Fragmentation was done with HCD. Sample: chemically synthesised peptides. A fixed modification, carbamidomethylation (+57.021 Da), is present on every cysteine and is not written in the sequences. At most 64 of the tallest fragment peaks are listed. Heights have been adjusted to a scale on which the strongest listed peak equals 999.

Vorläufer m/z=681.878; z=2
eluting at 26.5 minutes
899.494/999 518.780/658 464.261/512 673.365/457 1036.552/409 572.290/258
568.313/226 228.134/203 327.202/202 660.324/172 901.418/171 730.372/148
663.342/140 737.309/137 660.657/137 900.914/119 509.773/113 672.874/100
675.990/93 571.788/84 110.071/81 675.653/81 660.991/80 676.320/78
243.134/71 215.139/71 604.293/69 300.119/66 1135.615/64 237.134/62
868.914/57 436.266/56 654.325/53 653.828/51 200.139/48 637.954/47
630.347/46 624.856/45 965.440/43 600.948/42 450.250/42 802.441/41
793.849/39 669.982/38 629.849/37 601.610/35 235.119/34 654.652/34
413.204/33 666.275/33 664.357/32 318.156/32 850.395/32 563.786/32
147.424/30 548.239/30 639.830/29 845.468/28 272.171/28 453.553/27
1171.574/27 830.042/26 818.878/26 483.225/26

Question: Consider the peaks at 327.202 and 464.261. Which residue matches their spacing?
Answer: The residue mass of histidine (H) is 137.059, which matches the gap of 137.059.

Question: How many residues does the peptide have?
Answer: A total of 12 residues.

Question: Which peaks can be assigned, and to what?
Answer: 899.494 (y8) | 518.780 (y9(2+)) | 464.261 (b4) | 673.365 (precursor-NH3(2+)) | 1036.552 (y9) | 568.313 (y10(2+)) | 228.134 (b2) | 327.202 (b3) | 509.773 (y9-H2O(2+)) | 672.874 (precursor-H2O(2+)) | 110.071 (immonium H) | 215.139 (int(LT)) | 1135.615 (y10) | 237.134 (int(VH)) | 436.266 (a4) | 200.139 (a2) | 624.856 (y11(2+)) | 450.250 (y8(2+)) | 802.441 (y7) | 235.119 (int(HP)) | 272.171 (y2)

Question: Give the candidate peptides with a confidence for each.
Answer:
  NLVHPTQLTSPR (near certain)

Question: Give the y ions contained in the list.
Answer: y2, y7, y8, y9, y10 and y11.

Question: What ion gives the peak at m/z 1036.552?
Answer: m/z 1036.552 is identified as y9, representing the last 9 residues (HPTQLTSPR), charge 1+.

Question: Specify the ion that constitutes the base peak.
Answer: For m/z 899.494, the assignment is y8: the last 8 residues (PTQLTSPR), charge 1+.

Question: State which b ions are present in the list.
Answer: b2, b3 and b4.